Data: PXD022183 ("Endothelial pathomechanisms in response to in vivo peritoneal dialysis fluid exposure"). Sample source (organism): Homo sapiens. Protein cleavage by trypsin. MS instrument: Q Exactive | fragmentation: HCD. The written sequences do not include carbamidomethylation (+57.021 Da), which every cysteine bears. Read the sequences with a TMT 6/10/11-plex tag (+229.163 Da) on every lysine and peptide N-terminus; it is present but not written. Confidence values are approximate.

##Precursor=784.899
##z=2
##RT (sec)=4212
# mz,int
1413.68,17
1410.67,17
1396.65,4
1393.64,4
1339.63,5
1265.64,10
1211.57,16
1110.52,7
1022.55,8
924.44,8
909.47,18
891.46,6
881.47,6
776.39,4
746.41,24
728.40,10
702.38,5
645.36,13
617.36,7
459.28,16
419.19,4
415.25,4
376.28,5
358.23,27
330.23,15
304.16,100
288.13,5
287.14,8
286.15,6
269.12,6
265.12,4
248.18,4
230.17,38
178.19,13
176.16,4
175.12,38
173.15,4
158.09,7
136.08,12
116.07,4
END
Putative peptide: QTWTYLQDER (99%)
Calculated mass: 1567.7834 Da; Intensity explained: 81%; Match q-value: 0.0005
Annotated peaks:
m/z 136.08: imm Y
m/z 158.09: y1-17
m/z 175.12: y1
m/z 230.17: tag ion
m/z 265.12: internal TY
m/z 286.15: y2-18
m/z 287.14: y2-17
m/z 288.13: internal TW
m/z 304.16: y2
m/z 330.23: a1
m/z 358.23: b1
m/z 419.19: y3
m/z 459.28: b2
m/z 617.36: a3
m/z 645.36: b3
m/z 728.40: b4-18
m/z 746.41: b4
m/z 776.39: precursor-17^2
m/z 881.47: a5
m/z 891.46: b5-18
m/z 909.47: b5
m/z 924.44: y7
m/z 1022.55: b6
m/z 1110.52: y8
m/z 1211.57: y9
m/z 1265.64: b8